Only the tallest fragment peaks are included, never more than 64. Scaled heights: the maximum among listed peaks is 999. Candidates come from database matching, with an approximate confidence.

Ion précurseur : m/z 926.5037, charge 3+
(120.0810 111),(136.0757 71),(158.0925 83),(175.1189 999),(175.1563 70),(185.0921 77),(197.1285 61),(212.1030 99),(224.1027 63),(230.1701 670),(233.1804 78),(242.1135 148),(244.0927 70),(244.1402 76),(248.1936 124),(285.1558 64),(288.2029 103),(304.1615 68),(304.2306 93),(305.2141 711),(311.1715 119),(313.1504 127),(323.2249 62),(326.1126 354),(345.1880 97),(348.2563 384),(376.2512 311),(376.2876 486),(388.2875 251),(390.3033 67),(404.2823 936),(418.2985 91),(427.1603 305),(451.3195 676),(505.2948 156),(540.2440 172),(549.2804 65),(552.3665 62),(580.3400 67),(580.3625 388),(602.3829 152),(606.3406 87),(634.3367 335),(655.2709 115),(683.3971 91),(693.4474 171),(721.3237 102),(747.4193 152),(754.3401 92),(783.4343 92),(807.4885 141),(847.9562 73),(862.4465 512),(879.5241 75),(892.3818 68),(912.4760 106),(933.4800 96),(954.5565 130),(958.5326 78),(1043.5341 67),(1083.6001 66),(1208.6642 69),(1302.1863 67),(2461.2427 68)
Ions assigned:
ion	m/z
y1 +K(tmtpro)	451.32
y2 +E	580.36
y3 +I	693.45
y4 +N	807.49
y5 +F	954.56
y6 +E	1083.60
y11++	958.53
b1 +(tmtpro)-A	376.25
b2 +E	505.29
b3 +E	634.34
b4 +I	747.42
b5 +D	862.45
b6 +A	933.48
b7++ +K(tmtpro)	683.40
b9++ +AE	783.43
b10++ +E	847.96
b11++ +E	912.48
a1	348.26
a3	606.34
imm. F	120.08
intact tag	305.21
Best match: (tmtpro)-AEEIDAK(tmtpro)AEEEFNIEK(tmtpro) - 99%
Calculated monoisotopic mass: 2776.4952 Da
Bonds covered: 14 of 15
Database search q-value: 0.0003
Observed mass: 2776.489 Da
Order not shown by the fragments: A8-E9

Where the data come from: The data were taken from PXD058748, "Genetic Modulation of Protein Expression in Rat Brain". Sample species: Rattus norvegicus. Recorded for this sample: material: whole brain. The digest was prepared with trypsin. The peptide ions were fragmented by HCD; the mass spectrometer was Orbitrap Fusion.